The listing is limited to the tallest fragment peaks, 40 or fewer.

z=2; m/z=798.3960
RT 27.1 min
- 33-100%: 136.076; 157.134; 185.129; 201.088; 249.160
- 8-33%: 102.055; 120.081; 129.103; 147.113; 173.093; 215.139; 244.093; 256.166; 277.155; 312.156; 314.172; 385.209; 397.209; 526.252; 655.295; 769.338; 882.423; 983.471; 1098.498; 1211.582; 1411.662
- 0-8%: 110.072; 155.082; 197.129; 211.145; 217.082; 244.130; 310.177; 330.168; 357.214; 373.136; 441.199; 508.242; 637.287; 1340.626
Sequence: AIAELDTLNEESYK 99%
Formula: C69H110N16O27; Backbone bonds with an ion: 12 of 13; From protein: 14-3-3 protein beta/alpha (YWHAB, P31946); Location: 201-214; Taxon: Homo sapiens
Annotation: imm. E = 102.055 | y(1)-H2O = 129.103 | imm. Y = 136.076 | y(1) = 147.113 | a(2) = 157.134 | internal-AE-CO = 173.093 | b(2) = 185.129 | internal-TL-H2O = 197.129 | internal-AE = 201.088 | internal-TL = 215.139 | internal-DT = 217.082 | internal-NE = 244.093 | b(3) = 256.166 | y(2) = 310.177 | internal-LDT-H2O = 312.156 | internal-IAE = 314.172 | internal-LDT = 330.168 | a(4) = 357.214 | internal-NEE = 373.136 | b(4) = 385.209 | y(3) = 397.209 | y(4)-H2O = 508.242 | y(4) = 526.252 | y(5)-H2O = 637.287 | y(5) = 655.295 | y(6) = 769.338 | y(7) = 882.423 | y(8) = 983.471 | y(9) = 1098.498 | y(10) = 1211.582 | y(11) = 1340.626 | y(12) = 1411.662

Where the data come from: The biological material was derived from Homo sapiens. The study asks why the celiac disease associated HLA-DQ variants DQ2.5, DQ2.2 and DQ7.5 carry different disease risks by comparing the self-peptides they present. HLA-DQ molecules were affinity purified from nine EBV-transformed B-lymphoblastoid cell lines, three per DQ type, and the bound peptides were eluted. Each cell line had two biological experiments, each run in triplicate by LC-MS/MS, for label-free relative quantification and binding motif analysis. Sample conditions: strain: EBV-transformed B-lymphoblastoid cell line; material: cells; medium: RPMI with 10% fetal calf serum; extract: HLA-DQ bound peptides, anti-DQ affinity purification and acid elution; method: nano-LC C18, Q Exactive data-dependent acquisition, positive mode. Fragmented by HCD.